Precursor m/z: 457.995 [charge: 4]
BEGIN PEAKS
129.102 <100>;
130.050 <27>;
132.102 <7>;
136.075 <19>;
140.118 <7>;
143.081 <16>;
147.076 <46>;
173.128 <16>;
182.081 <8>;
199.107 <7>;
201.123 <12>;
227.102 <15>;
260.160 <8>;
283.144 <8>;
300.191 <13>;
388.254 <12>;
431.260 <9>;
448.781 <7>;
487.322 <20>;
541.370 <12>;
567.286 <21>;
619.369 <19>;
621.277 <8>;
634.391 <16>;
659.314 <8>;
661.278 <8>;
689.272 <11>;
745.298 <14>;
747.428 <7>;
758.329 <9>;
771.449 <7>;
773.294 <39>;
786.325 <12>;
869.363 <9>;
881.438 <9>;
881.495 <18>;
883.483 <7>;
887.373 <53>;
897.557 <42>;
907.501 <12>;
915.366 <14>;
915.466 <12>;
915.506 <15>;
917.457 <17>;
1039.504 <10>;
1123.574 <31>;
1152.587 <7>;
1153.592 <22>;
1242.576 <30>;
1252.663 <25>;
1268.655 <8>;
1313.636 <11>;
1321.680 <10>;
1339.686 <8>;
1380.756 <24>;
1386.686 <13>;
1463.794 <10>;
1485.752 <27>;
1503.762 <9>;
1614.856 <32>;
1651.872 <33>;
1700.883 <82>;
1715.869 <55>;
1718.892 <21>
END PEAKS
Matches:
#1 ISTM(ox)KVMQFQGMKRK - 80%
#2 ISTMKVM(ox)QFQGMKRK - 20%
Protein match: Legumain (LGMN, Q99538)
Location: 275-289
Neutral mass: 1827.951 Da
Peak annotations, taking the likeliest candidate: 129.10 -> y1-H2O | 173.13 -> a2 | 201.12 -> b2 | 619.37 -> y5 | 747.43 -> y6 | 917.46 -> b8-H2O | 1153.59 -> y9 | 1252.66 -> y10 | 1380.76 -> y11 | 1463.79 -> y12-CH4SO | 1651.87 -> y14-CH4SO | 1715.87 -> y14

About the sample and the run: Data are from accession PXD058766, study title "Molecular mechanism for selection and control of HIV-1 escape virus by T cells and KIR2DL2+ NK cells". Species in the dataset: Homo sapiens and Human immunodeficiency virus 1. HLA class I-peptide complexes immunoprecipitated with W6/32 from infected cells, acid-eluted, RP-HPLC pre-fractionated into odd/even pools; nanoLC C18 60 min gradient, Q Exactive HF-X DDA, HCD. Digestion enzyme: none used.